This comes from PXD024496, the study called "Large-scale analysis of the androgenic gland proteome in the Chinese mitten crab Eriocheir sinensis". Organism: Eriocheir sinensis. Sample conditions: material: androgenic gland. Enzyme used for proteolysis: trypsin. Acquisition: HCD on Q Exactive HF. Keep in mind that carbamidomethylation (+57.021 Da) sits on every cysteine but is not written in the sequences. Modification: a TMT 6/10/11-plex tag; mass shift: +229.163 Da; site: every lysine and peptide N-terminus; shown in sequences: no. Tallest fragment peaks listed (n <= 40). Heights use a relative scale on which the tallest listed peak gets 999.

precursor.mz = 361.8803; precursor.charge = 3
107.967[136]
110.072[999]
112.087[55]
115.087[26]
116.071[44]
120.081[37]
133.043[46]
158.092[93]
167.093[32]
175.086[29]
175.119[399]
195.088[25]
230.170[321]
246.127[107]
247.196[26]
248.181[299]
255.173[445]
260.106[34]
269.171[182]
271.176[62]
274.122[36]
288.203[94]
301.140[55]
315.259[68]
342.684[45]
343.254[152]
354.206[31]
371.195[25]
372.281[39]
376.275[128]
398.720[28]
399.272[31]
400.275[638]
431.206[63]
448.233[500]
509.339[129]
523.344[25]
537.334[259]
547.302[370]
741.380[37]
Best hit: LGHSERR
Probability: 0.80
Interpreted peaks:
110.072  immonium H
112.087  immonium R-NH3
158.092  y1-NH3
167.093  internal-GH-CO
175.119  y1
195.088  internal-GH
230.170  intact tag
269.171  b3(2+)
315.259  a1
342.684  y5(2+)
343.254  b1
371.195  y6(2+)
372.281  a2
400.275  b2
509.339  a3
537.334  b3
741.380  y6